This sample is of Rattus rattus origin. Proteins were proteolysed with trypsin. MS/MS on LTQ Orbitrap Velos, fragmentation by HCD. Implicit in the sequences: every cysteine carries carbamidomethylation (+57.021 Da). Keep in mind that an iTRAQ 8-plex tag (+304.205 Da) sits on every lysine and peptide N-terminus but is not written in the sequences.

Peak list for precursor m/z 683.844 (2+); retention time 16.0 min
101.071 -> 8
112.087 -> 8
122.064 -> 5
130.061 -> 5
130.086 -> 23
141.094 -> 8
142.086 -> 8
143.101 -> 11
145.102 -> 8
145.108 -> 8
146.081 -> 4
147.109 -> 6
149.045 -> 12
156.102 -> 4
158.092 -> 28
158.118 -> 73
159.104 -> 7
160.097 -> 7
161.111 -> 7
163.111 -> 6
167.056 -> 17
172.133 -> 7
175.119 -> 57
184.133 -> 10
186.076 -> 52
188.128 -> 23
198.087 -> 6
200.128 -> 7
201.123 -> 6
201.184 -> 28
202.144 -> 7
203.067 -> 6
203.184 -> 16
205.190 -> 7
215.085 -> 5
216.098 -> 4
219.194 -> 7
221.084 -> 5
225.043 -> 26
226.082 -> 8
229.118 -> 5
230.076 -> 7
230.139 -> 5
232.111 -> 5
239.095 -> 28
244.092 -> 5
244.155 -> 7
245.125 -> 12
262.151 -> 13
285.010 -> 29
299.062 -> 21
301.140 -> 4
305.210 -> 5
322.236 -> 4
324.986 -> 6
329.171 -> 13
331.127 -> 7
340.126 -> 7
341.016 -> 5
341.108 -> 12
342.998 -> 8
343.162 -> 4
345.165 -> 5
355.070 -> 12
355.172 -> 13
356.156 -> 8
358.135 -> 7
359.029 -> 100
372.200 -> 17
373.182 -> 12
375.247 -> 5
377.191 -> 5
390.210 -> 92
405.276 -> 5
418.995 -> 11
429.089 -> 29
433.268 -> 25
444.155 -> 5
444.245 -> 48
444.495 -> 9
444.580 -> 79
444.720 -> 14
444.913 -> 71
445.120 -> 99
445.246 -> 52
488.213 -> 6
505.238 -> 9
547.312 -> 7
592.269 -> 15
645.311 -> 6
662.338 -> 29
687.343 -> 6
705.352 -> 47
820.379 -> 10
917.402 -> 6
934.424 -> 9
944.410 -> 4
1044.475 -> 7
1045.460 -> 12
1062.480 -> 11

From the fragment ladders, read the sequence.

The precursor's neutral mass is 1365.673 Da, given m/z 683.844 and charge 2+.

y series, reading in from the C-terminus, initial value water plus a proton (19.018):
y1 175.119: +156.101 = R
y2 262.151: +87.032 = S
y3 390.210: +128.059 = Q
y4 505.238: +115.028 = D
y5 592.269: +87.031 = S
y6 705.352: +113.083 = L/I
y7 820.379: +115.027 = D
y8 934.424: +114.045 = N
The last y ion falls 432.26 short of MH+, which corresponds to Q with the terminal +304.21

Stepping through the b ions from the N-terminus, beginning from a proton (1.007):
b1 433.268: +432.261 = Q with the terminal +304.21
b2 547.312: +114.044 = N
b3 662.338: +115.026 = D

The peptide in the match is QNDLSDQSR, at 1365.679 Da by calculation. The mass differences alone cannot distinguish L from I.

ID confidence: 0.99
Assigned peaks:
mz,ion
390.21,y3
175.12,y1
705.35,y6
662.34,b3
158.09,y1-NH3
433.27,b1
372.20,y3-H2O
592.27,y5
262.15,y2
373.18,y3-NH3
245.13,y2-NH3
820.38,y7
505.24,y4
934.42,y8
112.09,R-NH3 immonium
101.07,Q immonium
547.31,b2
331.13,internal SDQ
687.34,y6-H2O
488.21,y4-NH3
645.31,b3-NH3
917.40,y8-NH3
405.28,a1
305.21,tag ion
343.16,internal NDL